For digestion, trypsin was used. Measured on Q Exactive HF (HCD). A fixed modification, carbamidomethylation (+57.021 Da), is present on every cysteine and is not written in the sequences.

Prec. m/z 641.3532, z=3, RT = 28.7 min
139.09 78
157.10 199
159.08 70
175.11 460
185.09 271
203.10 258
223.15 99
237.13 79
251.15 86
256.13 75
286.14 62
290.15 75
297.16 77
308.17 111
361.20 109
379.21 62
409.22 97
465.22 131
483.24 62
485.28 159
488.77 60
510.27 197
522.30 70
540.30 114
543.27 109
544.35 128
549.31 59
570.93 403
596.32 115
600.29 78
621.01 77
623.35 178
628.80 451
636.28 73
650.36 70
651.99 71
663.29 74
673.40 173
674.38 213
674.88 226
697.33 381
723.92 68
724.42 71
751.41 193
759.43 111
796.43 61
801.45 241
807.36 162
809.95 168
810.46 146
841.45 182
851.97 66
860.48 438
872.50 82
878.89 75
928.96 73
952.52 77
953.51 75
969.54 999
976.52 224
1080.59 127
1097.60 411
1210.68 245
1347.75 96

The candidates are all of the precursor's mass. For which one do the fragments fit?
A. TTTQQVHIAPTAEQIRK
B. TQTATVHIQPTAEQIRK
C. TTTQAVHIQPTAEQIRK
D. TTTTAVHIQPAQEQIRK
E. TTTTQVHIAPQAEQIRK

It's D: TTTTAVHIQPAQEQIRK.

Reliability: 99%
Peak identities:
* 175.11 = a2
* 185.09 = b2-H2O
* 203.10 = b2
* 223.15 = internal HI-CO
* 237.13 = internal VH
* 251.15 = internal HI
* 286.14 = b3-H2O
* 297.16 = internal QPA
* 308.17 = internal AVH
* 379.21 = internal HIQ
* 409.22 = internal TAVH
* 485.28 = y8 2+
* 540.30 = y9-H2O 2+
* 544.35 = y4
* 549.31 = y9 2+
* 673.40 = y5
* 674.38 = y11 2+
* 674.88 = y11 2+ 13C
* 723.92 = y12 2+
* 724.42 = y12 2+ 13C
* 759.43 = y13 2+
* 801.45 = y6
* 809.95 = y14 2+
* 851.97 = y15-NH3 2+
* 860.48 = y15 2+
* 872.50 = y7
* 952.52 = y8-NH3
* 953.51 = b9
* 969.54 = y8
* 1080.59 = y9-NH3
* 1097.60 = y9
* 1210.68 = y10
* 1347.75 = y11